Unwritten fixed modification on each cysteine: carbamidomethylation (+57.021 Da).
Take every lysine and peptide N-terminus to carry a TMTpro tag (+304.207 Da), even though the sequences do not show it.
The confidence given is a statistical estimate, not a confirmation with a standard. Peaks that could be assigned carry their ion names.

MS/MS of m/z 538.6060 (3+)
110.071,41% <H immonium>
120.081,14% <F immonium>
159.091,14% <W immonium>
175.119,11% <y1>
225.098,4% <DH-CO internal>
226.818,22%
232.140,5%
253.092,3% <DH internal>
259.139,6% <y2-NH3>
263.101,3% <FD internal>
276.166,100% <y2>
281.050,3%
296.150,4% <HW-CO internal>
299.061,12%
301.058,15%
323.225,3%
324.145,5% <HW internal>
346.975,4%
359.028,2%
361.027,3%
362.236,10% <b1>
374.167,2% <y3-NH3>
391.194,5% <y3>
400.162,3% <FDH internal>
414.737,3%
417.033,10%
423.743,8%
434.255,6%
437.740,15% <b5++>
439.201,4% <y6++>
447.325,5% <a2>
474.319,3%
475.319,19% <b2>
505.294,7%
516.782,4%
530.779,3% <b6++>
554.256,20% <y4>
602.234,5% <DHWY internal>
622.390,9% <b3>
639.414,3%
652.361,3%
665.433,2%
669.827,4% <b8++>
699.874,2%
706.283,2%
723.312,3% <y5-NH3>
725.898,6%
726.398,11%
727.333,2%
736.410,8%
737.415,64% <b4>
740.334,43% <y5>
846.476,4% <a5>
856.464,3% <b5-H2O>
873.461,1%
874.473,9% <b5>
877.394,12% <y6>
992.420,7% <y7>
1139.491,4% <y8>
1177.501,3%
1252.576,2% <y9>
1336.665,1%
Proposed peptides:
1. GLFDHWYDTR (confidence 99%)
PTMs: only the fixed ones | Error: +0.2 ppm | Explained intensity: 75% | Bond coverage: 9 of 9 | From protein: Alginate export domain-containing protein (Bd3348, Q6MI29) | Location: 155-164 | Taxon: Bdellovibrio bacteriovorus | Neutral mass: 1612.796 Da

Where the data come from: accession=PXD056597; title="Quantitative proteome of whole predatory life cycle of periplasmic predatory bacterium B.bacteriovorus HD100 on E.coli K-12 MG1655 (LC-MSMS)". Sample: Bdellovibrio bacteriovorus HD100. The peptides result from digestion with trypsin. The instrument was Orbitrap Fusion Lumos.